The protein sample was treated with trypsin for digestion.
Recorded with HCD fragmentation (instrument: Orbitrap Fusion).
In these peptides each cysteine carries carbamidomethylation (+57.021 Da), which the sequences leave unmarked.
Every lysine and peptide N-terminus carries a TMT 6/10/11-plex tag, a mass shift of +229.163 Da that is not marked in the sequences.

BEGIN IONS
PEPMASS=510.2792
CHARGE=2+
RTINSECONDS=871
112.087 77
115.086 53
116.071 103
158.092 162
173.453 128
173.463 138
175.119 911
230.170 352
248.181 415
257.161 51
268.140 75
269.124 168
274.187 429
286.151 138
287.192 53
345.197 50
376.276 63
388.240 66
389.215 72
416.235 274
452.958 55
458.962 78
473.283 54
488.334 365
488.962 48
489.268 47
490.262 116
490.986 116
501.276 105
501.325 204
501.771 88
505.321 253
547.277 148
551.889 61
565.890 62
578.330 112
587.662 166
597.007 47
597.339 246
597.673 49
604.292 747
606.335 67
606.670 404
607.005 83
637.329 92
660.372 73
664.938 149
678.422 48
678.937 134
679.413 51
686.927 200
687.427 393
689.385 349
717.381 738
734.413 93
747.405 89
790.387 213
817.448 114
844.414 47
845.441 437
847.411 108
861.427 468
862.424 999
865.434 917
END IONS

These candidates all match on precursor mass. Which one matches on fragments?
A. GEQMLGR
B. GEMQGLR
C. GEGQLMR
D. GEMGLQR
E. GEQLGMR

Answer: D

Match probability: 95%
Fragment assignments: [(112.087, "immonium R-NH3"), (158.092, "y1-NH3"), (175.119, "y1"), (230.170, "tag ion"), (286.151, "y2-NH3"), (287.192, "b1"), (388.240, "a2"), (416.235, "b2"), (473.283, "y4"), (501.276, "precursor-H2O(2+)"), (501.771, "precursor-NH3(2+)"), (547.277, "b3"), (604.292, "b4"), (689.385, "a5"), (717.381, "b5"), (817.448, "a6"), (845.441, "b6")]